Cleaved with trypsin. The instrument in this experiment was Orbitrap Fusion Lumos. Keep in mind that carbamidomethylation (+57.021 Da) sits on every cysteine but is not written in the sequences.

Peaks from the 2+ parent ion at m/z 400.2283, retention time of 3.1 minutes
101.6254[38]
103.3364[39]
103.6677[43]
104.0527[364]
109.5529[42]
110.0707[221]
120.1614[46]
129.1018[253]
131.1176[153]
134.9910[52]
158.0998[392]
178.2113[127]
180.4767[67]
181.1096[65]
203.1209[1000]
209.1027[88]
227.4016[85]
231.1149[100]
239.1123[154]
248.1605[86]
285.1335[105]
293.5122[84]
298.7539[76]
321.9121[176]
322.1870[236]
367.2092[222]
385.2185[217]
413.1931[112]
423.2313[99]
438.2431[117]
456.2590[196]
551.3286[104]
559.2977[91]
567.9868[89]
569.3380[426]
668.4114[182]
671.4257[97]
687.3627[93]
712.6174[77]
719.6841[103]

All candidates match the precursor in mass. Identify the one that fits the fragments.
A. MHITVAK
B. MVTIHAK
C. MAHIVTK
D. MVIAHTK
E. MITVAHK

The answer is D.

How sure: confident, 99%
Peak annotations: 248.1605 y2; 385.2185 y3; 456.2590 y4; 569.3380 y5; 668.4114 y6; 231.1149 b2; 129.1018 y1-H2O; 367.2092 y3-H2O; 438.2431 y4-H2O; 551.3286 y5-H2O; 203.1209 a2; 181.1096 internal-AH-CO; 209.1027 internal-AH; 239.1123 internal-HT; 322.1870 internal-IAH; 423.2313 internal-IAHT; 104.0527 imm. M; 110.0707 imm. H